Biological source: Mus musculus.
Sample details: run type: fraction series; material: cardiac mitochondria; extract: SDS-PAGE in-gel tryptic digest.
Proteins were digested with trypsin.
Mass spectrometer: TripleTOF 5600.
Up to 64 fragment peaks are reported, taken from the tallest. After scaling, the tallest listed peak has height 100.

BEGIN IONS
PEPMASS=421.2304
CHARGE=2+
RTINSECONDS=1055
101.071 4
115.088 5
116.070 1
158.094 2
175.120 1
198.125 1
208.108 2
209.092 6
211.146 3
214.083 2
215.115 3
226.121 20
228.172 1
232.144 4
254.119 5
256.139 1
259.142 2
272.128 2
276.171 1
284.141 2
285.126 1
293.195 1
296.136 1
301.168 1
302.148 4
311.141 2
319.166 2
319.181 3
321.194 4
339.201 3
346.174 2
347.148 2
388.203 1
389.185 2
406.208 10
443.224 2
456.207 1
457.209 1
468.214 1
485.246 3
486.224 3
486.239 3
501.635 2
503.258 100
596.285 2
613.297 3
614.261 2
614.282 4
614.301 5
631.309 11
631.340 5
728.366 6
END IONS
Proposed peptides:
1) LPQPSSGR [secure]
PTMs: none
Molecular formula: C35H60N12O12
Theoretical neutral mass: 840.4454 Da
Precursor error: +1.0 ppm
Matched intensity: 74%
Cleavages seen: 6 of 7
Fragment assignments: y5 = 503.258 | int. PQ = 226.121 | y6 = 631.309 | y4 = 406.208 | y7 = 728.366 | y2 = 232.144 | b3-H2O = 321.194 | y6-NH3 = 614.282 | imm Q = 101.071 | y3-NH3 = 302.148 | b3 = 339.201 | y6-H2O = 613.297 | y5-NH3 = 486.224 | b2 = 211.146 | y2-NH3 = 215.115 | y5-H2O = 485.246 | y1-NH3 = 158.094 | y4-NH3 = 389.185 | int. PSS = 272.128 | int. PQ-CO = 198.125 | y3-H2O = 301.168 | y1 = 175.120